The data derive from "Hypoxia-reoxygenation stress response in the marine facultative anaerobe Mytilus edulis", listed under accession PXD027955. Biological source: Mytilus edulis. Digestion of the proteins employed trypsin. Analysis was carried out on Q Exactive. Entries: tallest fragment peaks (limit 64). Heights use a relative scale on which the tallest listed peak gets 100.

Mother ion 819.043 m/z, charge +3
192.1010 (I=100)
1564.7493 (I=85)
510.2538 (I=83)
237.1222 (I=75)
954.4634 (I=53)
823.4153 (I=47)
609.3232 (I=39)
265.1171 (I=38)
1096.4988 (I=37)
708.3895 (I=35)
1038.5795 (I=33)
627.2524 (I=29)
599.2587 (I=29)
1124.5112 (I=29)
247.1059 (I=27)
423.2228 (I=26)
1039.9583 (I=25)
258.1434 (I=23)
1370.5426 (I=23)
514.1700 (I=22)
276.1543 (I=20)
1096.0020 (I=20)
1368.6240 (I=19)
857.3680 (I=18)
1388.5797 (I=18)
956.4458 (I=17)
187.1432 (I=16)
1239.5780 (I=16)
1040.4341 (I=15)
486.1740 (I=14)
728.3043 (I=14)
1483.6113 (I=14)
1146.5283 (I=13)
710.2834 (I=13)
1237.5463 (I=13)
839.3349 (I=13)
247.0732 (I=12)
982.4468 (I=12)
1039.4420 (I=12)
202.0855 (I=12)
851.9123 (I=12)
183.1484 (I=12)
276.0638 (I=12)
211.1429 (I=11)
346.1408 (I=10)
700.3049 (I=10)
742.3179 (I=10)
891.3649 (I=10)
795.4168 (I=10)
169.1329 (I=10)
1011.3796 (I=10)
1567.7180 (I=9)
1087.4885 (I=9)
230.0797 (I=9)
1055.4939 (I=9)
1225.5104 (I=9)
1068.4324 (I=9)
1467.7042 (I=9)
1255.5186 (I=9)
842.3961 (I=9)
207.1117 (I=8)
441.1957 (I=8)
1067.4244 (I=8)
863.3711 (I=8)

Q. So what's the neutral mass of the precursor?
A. 2454.107 Da, found by subtracting 1.00728 from the m/z and multiplying the difference by 3.

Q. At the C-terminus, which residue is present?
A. Lysine (K)

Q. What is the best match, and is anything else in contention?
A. YTIDC[Carbamidomethyl]THPVEDGIMDVVSFEK
Certainty: high, 99%

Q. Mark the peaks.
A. 237.1222 (a_2+); 247.0732 (internal-MD); 247.1059 (b_2-H2O+); 258.1434 (y_2-H2O+); 265.1171 (b_2+); 276.0638 (internal-DC[Carbamidomethyl]); 276.1543 (y_2+); 346.1408 (internal-MDV); 423.2228 (y_3+); 441.1957 (internal-PVED); 510.2538 (y_4+); 514.1700 (internal-DC[Carbamidomethyl]TH); 609.3232 (y_5+); 708.3895 (y_6+); 742.3179 (b_13-H2O++); 823.4153 (y_7+); 842.3961 (y_15-H2O++); 863.3711 (a_7+); 891.3649 (b_7+); 954.4634 (y_8+); 1087.4885 (b_9+); 1096.0020 (y_19++); 1096.4988 (y_19++ iso1); 1146.5283 (y_20++); 1239.5780 (y_11+); 1368.6240 (y_12+); 1388.5797 (b_12+); 1467.7042 (y_13+); 1564.7493 (y_14+)

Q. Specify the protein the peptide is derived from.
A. Large ribosomal subunit protein eL22 (MEDL_2875, A0A8S3PTP6), residues 103 to 123.

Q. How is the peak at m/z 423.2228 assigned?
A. The ion observed at m/z 423.2228 is y_3+. It represents the last 3 residues (FEK), charge 1+.